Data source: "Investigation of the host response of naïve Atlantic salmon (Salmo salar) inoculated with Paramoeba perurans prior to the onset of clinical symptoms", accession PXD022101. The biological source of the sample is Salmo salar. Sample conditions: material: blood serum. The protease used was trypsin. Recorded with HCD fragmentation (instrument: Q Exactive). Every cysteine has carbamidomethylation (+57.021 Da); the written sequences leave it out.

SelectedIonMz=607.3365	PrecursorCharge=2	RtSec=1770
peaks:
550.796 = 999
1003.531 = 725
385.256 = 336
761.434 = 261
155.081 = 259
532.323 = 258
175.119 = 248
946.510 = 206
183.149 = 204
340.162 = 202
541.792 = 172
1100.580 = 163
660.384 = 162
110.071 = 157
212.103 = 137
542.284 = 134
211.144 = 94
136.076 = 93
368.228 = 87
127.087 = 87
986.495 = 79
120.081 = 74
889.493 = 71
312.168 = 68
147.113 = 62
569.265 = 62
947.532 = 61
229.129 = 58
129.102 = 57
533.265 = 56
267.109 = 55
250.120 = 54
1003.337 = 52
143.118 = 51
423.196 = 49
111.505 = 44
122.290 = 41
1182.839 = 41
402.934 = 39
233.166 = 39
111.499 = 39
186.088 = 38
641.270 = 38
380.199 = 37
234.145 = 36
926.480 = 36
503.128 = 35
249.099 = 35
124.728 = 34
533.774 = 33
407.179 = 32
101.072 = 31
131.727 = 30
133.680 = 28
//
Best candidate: IPGGQTQFPLR
Confidence in the match: 99%
Modifications: none; Theoretical neutral mass: 1212.6615 Da; Mass error: -2.5 ppm; Explained intensity: 77%; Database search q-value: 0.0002
Peak labels:
* 175.119 = y(1) +R
* 385.256 = y(3) +PL
* 532.323 = y(4) +F
* 660.384 = y(5) +Q
* 761.434 = y(6) +T
* 889.493 = y(7) +Q
* 946.510 = y(8) +G
* 1003.531 = y(9) +G
* 1100.580 = y(10) +P
* 550.796 = y(10)^2+
* 211.144 = b(2) +IP
* 926.480 = b(9)
* 368.228 = y(3)-17
* 541.792 = y(10)-18^2+
* 542.284 = y(10)-17^2+
* 183.149 = a(2)
* 127.087 = int. PG-28
* 155.081 = int. PG
* 186.088 = int. GQ
* 212.103 = int. PGG
* 340.162 = int. PGGQ
* 569.265 = int. PGGQTQ
* 101.072 = imm(Q)
* 120.081 = imm(F)